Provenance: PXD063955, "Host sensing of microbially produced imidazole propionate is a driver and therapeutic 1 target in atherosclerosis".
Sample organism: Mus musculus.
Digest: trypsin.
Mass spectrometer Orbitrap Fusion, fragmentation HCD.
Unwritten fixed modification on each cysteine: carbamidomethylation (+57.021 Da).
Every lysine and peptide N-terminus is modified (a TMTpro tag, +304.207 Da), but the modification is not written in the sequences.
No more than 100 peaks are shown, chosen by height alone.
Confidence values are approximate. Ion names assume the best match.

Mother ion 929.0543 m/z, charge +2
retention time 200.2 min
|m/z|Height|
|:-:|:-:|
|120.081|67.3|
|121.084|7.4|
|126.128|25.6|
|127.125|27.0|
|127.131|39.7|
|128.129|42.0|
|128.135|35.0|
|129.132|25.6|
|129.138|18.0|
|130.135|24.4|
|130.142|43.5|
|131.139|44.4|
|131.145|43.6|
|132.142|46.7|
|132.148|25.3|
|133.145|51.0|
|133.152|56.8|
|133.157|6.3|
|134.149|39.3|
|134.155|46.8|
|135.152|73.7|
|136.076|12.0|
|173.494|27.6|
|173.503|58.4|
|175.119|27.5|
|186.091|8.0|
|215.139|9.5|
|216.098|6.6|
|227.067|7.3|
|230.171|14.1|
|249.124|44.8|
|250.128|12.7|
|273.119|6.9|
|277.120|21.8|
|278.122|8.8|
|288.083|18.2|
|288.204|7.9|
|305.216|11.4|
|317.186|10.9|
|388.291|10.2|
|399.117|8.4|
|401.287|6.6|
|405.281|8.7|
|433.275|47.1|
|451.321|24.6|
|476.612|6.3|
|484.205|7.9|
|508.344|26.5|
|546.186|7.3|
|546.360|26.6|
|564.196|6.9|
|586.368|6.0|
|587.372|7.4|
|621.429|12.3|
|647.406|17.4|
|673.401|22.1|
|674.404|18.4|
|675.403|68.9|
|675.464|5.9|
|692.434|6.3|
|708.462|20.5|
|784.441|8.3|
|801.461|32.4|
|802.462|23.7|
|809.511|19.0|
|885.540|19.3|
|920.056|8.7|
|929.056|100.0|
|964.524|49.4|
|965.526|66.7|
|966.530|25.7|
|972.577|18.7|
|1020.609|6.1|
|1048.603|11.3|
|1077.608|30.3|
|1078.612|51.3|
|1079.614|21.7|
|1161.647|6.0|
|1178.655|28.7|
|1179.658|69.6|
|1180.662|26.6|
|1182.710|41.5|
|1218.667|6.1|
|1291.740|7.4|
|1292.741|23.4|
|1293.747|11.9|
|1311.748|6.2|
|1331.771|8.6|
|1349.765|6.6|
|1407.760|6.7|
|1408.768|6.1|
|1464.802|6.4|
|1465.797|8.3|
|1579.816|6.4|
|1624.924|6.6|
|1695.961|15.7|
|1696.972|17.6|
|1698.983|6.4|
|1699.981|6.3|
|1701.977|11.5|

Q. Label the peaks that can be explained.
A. reporter ion at 126.13; reporter ion at 127.13; reporter ion at 127.13; reporter ion at 128.13; reporter ion at 128.14; reporter ion at 129.13; reporter ion at 129.14; reporter ion at 130.14; reporter ion at 130.14; reporter ion at 131.14; reporter ion at 131.15; reporter ion at 132.14; reporter ion at 132.15; reporter ion at 133.15; reporter ion at 133.15; reporter ion at 133.16; reporter ion at 134.15; reporter ion at 134.16; reporter ion at 135.15; Y immonium at 136.08; intact tag at 305.22; a1+ at 405.28; b1+ at 433.28; y1+ at 451.32; y2+ at 508.34; b2+ at 546.36; y3+ at 621.43; a3+ at 647.41; b3+ at 675.40; y4+ at 708.46; y5+ at 809.51; b5+ at 885.54; precursor-H2O++ at 920.06; precursor++ at 929.06; y6+ at 972.58; a6+ at 1020.61; b6+ at 1048.60; y8+ at 1182.71; b8-H2O+ at 1218.67; y9+ at 1311.75; b9-H2O+ at 1331.77; b9+ at 1349.77

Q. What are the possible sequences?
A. QLEPIYTSLGK (99%)

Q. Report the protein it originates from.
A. Protein disulfide-isomerase A4 (Pdia4, P08003), residues 553 to 563.

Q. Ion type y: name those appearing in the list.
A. y1, y2, y3, y4, y5, y6, y8 and y9.